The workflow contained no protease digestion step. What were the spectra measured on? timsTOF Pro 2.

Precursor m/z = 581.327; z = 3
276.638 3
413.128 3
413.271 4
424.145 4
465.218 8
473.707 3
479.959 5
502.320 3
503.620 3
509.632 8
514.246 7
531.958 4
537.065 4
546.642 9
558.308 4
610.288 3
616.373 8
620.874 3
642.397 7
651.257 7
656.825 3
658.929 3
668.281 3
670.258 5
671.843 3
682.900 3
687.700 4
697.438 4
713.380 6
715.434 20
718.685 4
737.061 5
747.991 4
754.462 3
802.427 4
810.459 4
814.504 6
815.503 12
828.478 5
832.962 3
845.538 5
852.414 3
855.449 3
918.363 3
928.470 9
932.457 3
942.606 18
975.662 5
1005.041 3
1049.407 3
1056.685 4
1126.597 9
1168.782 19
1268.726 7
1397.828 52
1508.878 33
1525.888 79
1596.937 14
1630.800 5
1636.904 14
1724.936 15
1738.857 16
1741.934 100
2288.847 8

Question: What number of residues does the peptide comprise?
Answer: The peptide is 15 residues long.

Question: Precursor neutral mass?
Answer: It is 1740.959 Da, since (m/z − 1.00728) × 3 gives that value.

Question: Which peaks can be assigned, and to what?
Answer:
y5	616.37
y11 2+	642.40
b6-NH3	670.26
y6-H2O	697.44
y6	715.43
y7	814.50
b8	928.47
y8	942.61
b10	1126.60
y10	1168.78
y12	1397.83
y13-NH3	1508.88
y13	1525.89
y14-H2O	1636.90

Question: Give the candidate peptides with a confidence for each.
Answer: SEQNDILKVVEKRIA [0.99]

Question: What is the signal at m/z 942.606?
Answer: That's y8 at m/z 942.606, in other words the last 8 residues (KVVEKRIA), charge 1+.

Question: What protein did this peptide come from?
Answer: Proline-rich coiled-coil 2C (Prrc2c, A0ABK0LXS5), residues 207 to 221 (not unique: other genes encoding it, 1).

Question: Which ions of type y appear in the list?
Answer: y5, y6, y7, y8, y10, y11, y12 and y13.

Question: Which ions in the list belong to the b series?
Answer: b8 and b10.